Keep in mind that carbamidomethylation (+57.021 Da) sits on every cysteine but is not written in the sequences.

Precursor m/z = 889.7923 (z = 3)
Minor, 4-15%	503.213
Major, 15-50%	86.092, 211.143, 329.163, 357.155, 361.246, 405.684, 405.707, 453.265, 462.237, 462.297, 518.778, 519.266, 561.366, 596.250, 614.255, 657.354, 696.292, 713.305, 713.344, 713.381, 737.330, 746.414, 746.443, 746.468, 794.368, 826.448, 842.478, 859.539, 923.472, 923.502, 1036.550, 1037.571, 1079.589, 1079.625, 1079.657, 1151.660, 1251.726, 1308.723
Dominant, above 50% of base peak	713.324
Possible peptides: {"LGIPFMYTLRFSPASTVERHCGK": 0.60, "anything else": 0.40}
Measured neutral mass: 2666.355 Da
Ions assigned: 329.163 [y5^2], 923.472 [b8], 1036.550 [b9]

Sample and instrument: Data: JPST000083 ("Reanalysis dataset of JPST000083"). Organism(s): Homo sapiens. Sample conditions: strain: 414C2 induced pluripotent stem cell line; material: cells. enzyme=trypsin. The instrument was TripleTOF 5600.